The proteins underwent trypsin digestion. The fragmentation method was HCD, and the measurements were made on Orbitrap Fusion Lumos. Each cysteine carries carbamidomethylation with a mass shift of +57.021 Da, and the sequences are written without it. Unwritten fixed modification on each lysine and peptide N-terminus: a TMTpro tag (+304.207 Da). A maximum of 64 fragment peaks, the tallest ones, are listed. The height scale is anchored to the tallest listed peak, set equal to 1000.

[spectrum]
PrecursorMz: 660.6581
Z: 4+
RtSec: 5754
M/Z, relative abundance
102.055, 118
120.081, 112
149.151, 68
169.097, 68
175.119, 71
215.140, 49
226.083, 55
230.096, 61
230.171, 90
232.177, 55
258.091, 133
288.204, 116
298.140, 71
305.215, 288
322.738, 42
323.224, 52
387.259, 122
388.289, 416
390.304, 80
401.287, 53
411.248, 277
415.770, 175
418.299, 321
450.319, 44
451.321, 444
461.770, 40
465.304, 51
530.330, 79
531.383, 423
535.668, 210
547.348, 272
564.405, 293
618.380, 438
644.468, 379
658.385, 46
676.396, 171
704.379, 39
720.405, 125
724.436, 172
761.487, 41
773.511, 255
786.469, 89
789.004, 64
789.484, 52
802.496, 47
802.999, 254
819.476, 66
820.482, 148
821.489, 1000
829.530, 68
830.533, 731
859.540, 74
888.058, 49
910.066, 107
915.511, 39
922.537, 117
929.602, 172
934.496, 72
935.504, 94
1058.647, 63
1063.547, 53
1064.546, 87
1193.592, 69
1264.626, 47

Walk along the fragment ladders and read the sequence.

The precursor sits at m/z 660.6581 with charge 4+, so the neutral mass is 2638.603 Da.

y series | from C-terminus | start H2O + H+ (19.018):
y1 451.321: +432.303 = K(+304.21)
y2 564.405: +113.084 = L/I
y3 724.436: +160.031 = C(+57.02)
y4 821.489: +97.053 = P
y5 922.537: +101.048 = T
Subtract the last y ion from the whole peptide (MH+): 1717.07 = an unresolved gap

b series, reading in from the N-terminus, initial value a proton (1.007):
b1 418.299: +417.292 = L/I with the terminal +304.21
b2 531.383: +113.084 = L/I
b3 644.468: +113.085 = L/I
b4 773.511: +129.043 = E
b5 830.533: +57.022 = G
b6 929.602: +99.069 = V
b7 1058.647: +129.045 = E

From b 1058.647, y 922.537 and the neutral mass: 659.43 = an unresolved gap

Result: LLLEGVE(659.43 Da)TPCLK, incomplete where a mass is shown. Read L as L or I.

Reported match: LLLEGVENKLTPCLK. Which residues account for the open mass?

659.43: NK[+304.2071]L, 659.429 by calculation
The peptide's calculated mass is 2638.591 Da.

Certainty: 0.99
Peaks accounted for: Imm-E = 102.055 | int(LT) = 215.140 | int(PC-28) = 230.096 | int(PC) = 258.091 | cleaved tag = 305.215 | a1 = 390.304 | y4^2 = 411.248 | b1 = 418.299 | y1 = 451.321 | y5^2 = 461.770 | b2 = 531.383 | y2 = 564.405 | b3 = 644.468 | int(ENK-18) = 658.385 | int(ENK) = 676.396 | y3 = 724.436 | int(NKLT) = 761.487 | b4 = 773.511 | int(ENKL) = 789.484 | b9^2 = 802.999 | y4 = 821.489 | b5 = 830.533 | b10^2 = 859.540 | b11^2 = 910.066 | y5 = 922.537 | b6 = 929.602 | b7 = 1058.647